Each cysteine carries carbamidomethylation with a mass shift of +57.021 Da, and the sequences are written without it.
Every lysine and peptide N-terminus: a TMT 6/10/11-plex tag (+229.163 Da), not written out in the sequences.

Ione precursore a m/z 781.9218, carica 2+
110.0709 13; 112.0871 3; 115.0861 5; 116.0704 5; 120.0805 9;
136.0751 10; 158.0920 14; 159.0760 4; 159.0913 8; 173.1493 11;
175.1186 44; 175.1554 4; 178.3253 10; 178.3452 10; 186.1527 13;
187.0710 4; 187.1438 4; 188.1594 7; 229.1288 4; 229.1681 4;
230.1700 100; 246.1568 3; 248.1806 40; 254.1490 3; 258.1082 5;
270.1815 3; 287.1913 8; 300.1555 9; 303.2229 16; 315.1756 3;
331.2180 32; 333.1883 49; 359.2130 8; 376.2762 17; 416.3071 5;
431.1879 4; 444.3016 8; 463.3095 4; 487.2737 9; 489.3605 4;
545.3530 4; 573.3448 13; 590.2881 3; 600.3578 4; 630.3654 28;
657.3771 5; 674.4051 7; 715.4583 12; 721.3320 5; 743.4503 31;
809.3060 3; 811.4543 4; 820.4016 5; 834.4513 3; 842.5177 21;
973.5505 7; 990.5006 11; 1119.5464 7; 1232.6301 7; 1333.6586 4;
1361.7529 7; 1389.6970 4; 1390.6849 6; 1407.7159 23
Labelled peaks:
- tag ion, 230.1700
- y3, 333.1883
- y1, 175.1186
- b1, 331.2180
- b5, 743.4503
- b4, 630.3654
- b6, 842.5177
- a1, 303.2229
- y1-NH3, 158.0920
- b3, 573.3448
- a5, 715.4583
- y10, 990.5006
- int. IEG, 300.1555
- b2, 444.3016
- b7, 973.5505
- y11, 1119.5464
- y12, 1232.6301
- a2, 416.3071
- y8, 820.4016
- int. AAD, 258.1082
- y7, 721.3320
- y4-NH3, 431.1879
- a3, 545.3530
- y2-NH3, 229.1288
- int. SA, 159.0760
- int. EG, 187.0710
- y2, 246.1568
- immonium R-NH3, 112.0871
- y6, 590.2881
- y3-H2O, 315.1756
- int. GIV, 270.1815
Candidates:
- TIEGIVMAADSAR [confident]
Mods: only the fixed ones
Formula: C63[13C]4H116N17[15N]O22S
Monoisotopic mass: 1561.8337 Da
Error: -3.0 ppm
Matched intensity: 62%
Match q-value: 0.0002
From protein: Sarcalumenin (SRL, Q86TD4)
Organism: Homo sapiens
Neutral mass: 1561.829 Da

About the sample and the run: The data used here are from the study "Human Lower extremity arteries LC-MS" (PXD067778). The sample originates from Homo sapiens. Sample conditions: material: lower extremity artery. Protein cleavage by trypsin. The instrument in this experiment was TripleTOF 5600; ions were fragmented by HCD.